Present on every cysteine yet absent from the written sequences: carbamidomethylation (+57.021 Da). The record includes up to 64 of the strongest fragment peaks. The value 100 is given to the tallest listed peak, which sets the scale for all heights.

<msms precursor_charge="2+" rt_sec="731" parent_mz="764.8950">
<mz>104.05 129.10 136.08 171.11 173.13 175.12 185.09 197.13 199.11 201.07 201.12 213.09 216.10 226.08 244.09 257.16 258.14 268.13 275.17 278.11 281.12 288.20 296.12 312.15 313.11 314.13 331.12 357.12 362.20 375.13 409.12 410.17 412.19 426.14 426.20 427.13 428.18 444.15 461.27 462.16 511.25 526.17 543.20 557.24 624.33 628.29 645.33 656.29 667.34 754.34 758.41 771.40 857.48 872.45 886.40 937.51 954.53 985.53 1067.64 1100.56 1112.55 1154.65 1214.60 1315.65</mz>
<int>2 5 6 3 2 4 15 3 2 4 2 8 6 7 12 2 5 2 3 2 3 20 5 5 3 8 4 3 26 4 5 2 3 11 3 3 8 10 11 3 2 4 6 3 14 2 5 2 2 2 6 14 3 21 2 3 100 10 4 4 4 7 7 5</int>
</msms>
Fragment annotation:
m/z 175.12: y1
m/z 288.20: y2
m/z 645.33: y6
m/z 758.41: y7
m/z 857.48: y8
m/z 954.53: y9
m/z 1154.65: y11
m/z 244.09: b2
m/z 375.13: b3
m/z 462.16: b4
m/z 937.51: y9-NH3
m/z 226.08: b2-H2O
m/z 357.12: b3-H2O
m/z 444.15: b4-H2O
m/z 557.24: b5-H2O
m/z 754.34: b7-NH3
m/z 216.10: a2
m/z 173.13: int SI-CO
m/z 197.13: int PV
m/z 201.12: int SI
m/z 104.05: imm(M)
Sequences that fit:
1. ENMSIPVIANGDIR (confidence 0.99)
PTMs: none
Formula: C64H109N19O22S
Precursor mass error: +2.6 ppm
Cleavages seen: 9 of 13
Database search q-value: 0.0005
Order not shown by the fragments: E1-N2, A9-D12

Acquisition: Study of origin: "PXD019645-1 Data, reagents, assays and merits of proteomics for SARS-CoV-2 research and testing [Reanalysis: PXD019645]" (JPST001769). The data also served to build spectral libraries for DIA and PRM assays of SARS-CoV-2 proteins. Enzyme: trypsin. The data come from Orbitrap Fusion Lumos.